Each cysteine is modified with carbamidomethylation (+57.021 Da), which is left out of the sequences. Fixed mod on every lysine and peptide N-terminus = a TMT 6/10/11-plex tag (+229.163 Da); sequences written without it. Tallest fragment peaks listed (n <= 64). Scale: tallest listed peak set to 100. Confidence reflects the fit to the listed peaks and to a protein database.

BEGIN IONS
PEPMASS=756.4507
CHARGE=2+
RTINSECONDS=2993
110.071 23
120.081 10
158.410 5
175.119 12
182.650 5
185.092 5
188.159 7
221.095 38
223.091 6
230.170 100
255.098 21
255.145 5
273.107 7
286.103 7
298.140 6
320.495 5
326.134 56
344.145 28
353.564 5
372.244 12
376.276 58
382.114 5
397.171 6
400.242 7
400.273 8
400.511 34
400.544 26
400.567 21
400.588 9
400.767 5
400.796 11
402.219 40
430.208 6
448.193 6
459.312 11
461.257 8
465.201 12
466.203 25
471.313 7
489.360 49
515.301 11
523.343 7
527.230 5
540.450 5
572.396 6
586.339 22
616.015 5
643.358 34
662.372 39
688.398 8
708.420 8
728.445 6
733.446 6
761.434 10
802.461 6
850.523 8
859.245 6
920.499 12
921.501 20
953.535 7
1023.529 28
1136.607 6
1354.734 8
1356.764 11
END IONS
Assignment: GDLFVFDLK (confidence 98%)
Precursor error: +4.5 ppm; Explained intensity: 37%; From protein: Beta-mannosidase (Manba, Q4FZV0); Location: 812-820; Observed mass: 1510.887 Da; Order not fixed by the main ion series: G1-D2, F6-D7
Peak identities: {"intact tag": 230.17, "y1": 376.28, "y2": 489.36, "b2": 402.22, "b4": 662.37, "b7": 1023.53, "b3": 515.30, "b5": 761.43, "immonium F": 120.08, "y5": 850.52, "b8": 1136.61, "y4-18": 733.45}

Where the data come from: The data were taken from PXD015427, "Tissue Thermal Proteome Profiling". The sample originates from Rattus norvegicus. Digestion of the proteins employed trypsin. Tandem mass spectra were obtained on Q Exactive by means of HCD fragmentation.